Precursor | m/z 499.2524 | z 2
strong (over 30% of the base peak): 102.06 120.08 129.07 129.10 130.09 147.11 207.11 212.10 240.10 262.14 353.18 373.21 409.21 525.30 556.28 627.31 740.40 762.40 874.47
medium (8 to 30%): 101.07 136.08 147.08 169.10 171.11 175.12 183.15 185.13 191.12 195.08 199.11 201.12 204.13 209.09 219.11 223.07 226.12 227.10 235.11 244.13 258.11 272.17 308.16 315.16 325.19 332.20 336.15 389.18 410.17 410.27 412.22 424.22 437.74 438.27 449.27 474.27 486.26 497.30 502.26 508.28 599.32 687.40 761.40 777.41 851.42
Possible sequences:
  EQLAFFDK - 99%
Chemical formula: C47H68N10O14 | Calculated mass: 996.4916 Da | Error: -1.4 ppm | Intensity explained: 51% | Cleavages seen: 6 of 7 | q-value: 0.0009 | Species: Marchantia polymorpha | Stretches of unproven order: E1-Q2
Interpreted peaks: imm Q 101.07; a1 102.06; imm F 120.08; y1-H2O 129.10; y1-NH3 130.09; y1 147.11; LA internal 185.13; AF-CO internal 191.12; AF internal 219.11; b2-H2O 240.10; y2-H2O 244.13; b2 258.11; y2 262.14; LAF internal 332.20; b3-H2O 353.18; y3 409.21; FFD internal 410.17; b4-H2O 424.22; y4 556.28; y5 627.31; y6 740.40
Likely co-fragmented peptide: DKAPLPPGSFIPEK, 3+, precursor 499.28. Ions: b3 315.16; y3 373.21; b4 412.22; b5 525.30; y7 777.41; y8 874.47

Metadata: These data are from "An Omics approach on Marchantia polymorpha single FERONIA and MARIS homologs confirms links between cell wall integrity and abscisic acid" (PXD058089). The sample was prepared from Marchantia polymorpha. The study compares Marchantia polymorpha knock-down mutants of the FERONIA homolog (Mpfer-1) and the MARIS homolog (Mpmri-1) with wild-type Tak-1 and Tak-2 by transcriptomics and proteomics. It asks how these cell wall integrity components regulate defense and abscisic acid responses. Sample conditions: run type: fraction series; material: thallus with rhizoids; pooled conditions: Tak-1, Tak-2, Mpfer-1, Mpmri-1; extract: strong cation exchange fractionation; fraction: SCX fraction 6. Digested with trypsin. Acquisition details: instrument Q Exactive Plus, fragmentation HCD.